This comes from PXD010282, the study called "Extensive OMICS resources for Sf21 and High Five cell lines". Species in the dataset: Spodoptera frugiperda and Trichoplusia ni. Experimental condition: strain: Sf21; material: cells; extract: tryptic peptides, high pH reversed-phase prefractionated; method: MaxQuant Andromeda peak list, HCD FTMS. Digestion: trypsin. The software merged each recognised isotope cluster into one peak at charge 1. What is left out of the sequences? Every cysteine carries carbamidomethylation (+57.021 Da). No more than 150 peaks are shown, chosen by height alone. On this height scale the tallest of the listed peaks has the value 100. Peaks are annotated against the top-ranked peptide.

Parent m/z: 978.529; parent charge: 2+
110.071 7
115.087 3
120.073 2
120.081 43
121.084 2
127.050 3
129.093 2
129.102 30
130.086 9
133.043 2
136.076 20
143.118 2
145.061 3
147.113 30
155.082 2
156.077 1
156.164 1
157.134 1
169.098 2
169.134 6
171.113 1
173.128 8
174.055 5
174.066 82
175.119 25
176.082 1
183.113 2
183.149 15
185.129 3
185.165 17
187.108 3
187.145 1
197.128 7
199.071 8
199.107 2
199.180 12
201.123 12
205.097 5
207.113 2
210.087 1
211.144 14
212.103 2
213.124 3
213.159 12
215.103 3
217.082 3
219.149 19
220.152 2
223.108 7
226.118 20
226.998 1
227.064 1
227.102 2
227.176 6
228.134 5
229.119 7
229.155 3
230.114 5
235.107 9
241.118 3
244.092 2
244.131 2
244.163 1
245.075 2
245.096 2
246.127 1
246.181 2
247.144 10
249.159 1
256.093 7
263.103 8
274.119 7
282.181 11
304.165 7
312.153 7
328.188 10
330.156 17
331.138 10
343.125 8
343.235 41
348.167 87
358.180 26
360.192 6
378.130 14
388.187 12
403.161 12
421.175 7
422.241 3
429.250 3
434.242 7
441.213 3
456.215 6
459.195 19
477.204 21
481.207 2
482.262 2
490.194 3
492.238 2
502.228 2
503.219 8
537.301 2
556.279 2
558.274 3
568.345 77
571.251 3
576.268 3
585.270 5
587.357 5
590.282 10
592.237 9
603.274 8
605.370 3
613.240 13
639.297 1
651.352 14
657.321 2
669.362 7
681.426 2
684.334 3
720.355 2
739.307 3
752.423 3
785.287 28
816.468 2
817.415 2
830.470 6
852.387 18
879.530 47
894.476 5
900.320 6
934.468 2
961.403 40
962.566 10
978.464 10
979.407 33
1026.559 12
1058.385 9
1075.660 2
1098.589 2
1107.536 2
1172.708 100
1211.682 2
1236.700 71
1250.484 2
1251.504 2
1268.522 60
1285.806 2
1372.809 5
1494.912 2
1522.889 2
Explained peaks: 120.081 immonium F, 121.084 immonium F 13C, 129.102 y1-18, 130.086 y1-17, 147.113 y1, 219.149 a2, 220.152 a2 13C, 229.155 y2-17, 246.181 y2, 247.144 b2, 304.165 b3, 343.235 y3, 358.180 internal PIM[Oxidation], 421.175 internal FGSE, 422.241 internal PQPV, 502.228 b5-18, 537.301 internal PTLPQ, 556.279 internal PIM[Oxidation]PT, 568.345 y5, 669.362 internal PIM[Oxidation]PTL, 681.426 y6, 720.355 b7, 817.415 b8, 879.530 y8, 962.566 y9-64, 1026.559 y9, 1172.708 y11-64, 1236.700 y11
Peptide call: VFGSESLPIM[Oxidation]PTLPQPVK
Probability correct: 99%
Chemical formula: C90H146N20O26S | Calculated monoisotopic mass: 1955.0438 Da | Precursor neutral mass: 1955.043 Da | Stretches of unproven order: V1-F2, S4-L7, P11-T12, P14-Q15